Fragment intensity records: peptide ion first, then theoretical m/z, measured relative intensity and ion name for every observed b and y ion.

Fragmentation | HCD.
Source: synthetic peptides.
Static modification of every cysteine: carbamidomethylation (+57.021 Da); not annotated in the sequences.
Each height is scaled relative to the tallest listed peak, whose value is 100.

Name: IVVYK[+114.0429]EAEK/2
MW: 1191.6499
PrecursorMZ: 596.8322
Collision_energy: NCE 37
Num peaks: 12
147.1128 15 y1
213.1598 90 b2
276.1554 6 y2
312.2282 6 b3
347.1925 17 y3
441.2218 8 y6^2+
476.2351 41 y4
490.7560 3 y7^2+
718.3730 57 y5
881.4363 80 y6
980.5048 100 y7
1079.5731 21 y8

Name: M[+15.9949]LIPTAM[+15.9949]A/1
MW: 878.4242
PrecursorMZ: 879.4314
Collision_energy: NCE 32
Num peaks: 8
237.0903 9 y2
261.1267 21 b2
308.1275 17 y3
374.2108 41 b3
409.1751 5 y4
506.2279 100 y5
619.3120 6 y6
643.3484 2 b6

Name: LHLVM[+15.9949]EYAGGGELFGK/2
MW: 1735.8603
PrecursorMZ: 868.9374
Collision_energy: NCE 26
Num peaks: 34
147.1128 4 y1
204.1343 22 y2
251.1503 100 b2
351.2027 24 y3
364.2343 80 b3
463.3027 24 b4
464.2867 10 y4
572.7764 1 b11^2+
593.3293 2 y5
610.3381 10 b5
637.2977 5 b12^2+
637.7897 3 y12^2+
650.3508 5 y6
693.8397 1 b13^2+
707.3723 7 y7
739.3807 10 b6
743.8660 2 y14^2+
764.3937 26 y8
812.3954 29 y15^2+
835.4308 20 y9
902.4440 11 b7
973.4811 13 b8
998.4942 19 y10
1030.5027 4 b9
1087.5240 2 b10
1127.5367 16 y11
1144.5455 2 b11
1273.5881 11 b12
1274.5721 34 y12
1373.6406 31 y13
1386.6722 9 b13
1486.7246 35 y14
1533.7406 6 b14
1590.7621 2 b15

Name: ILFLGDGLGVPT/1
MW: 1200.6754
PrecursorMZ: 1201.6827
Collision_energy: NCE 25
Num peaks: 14
217.1183 8 y2
227.1754 2 b2
374.2438 9 b3
487.3279 4 b4
543.3137 2 y6
544.3494 6 b5
659.3763 9 b6
715.3621 2 y8
716.3978 26 b7
828.4462 2 y9
829.4818 31 b8
886.5033 66 b9
975.5146 2 y10
985.5717 100 b10

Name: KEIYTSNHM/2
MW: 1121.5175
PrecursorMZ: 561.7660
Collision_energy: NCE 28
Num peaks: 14
150.0583 4 y1
258.1448 22 b2
287.1172 30 y2
371.2289 33 b3
401.1602 8 y3
487.2405 48 b8^2+
534.2922 17 b4
589.2399 47 y5
635.3399 7 b5
752.3032 77 y6
836.4149 31 b7
865.3873 100 y7
973.4738 6 b8
994.4299 86 y8

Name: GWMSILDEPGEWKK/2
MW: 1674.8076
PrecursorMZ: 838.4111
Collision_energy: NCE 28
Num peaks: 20
147.1128 14 y1
244.1080 95 b2
275.2078 9 y2
375.1485 27 b3
461.2871 23 y3
462.1806 32 b4
575.2646 14 b5
607.8244 9 y10^2+
651.3405 32 y11^2+
688.3487 9 b6
716.8607 45 y12^2+
744.4039 82 y6
803.3756 9 b7
873.4465 41 y7
932.4182 9 b8
988.4734 73 y8
1101.5575 100 y9
1214.6416 27 y10
1301.6736 50 y11
1432.7141 14 y12

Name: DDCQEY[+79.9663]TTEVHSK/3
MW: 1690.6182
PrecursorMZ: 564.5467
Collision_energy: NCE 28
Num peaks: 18
147.1128 13 y1
231.0612 60 b2
234.1448 52 y2
300.1610 9 y5^2+
371.2037 67 y3
391.0918 32 b3
470.2722 48 y4
522.7235 15 y8^2+
587.2448 55 y9^2+
599.3148 58 y5
648.1930 34 b5
651.2741 45 y10^2+
700.3624 80 y6
731.2894 100 y11^2+
801.4101 51 y7
891.2227 9 b6
1044.4398 14 y8
1173.4824 16 y9

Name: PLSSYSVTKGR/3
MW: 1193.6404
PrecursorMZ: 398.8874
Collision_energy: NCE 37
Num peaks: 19
175.1190 26 y1
211.1441 17 b2
231.1452 6 y4^2+
232.1404 32 y2
280.6794 4 y5^2+
298.1761 11 b3
324.1954 11 y6^2+
360.2354 34 y3
385.2082 7 b4
405.7271 7 y7^2+
449.2431 4 y8^2+
461.2831 100 y4
492.7591 3 y9^2+
548.2715 2 b5
560.3515 37 y5
647.3835 77 y6
810.4468 19 y7
897.4789 13 y8
984.5109 10 y9

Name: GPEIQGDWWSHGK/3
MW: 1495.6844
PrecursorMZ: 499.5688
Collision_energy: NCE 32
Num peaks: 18
147.1128 21 y1
155.0815 62 b2
204.1343 28 y2
284.1241 70 b3
307.6559 5 y5^2+
341.1932 40 y3
397.2082 14 b4
400.6956 14 y6^2+
428.2252 100 y4
486.7198 21 y8^2+
550.7490 19 y9^2+
607.2911 20 y10^2+
614.3045 84 y5
671.8124 11 y11^2+
800.3839 29 y6
915.4108 13 y7
972.4323 52 y8
1100.4908 12 y9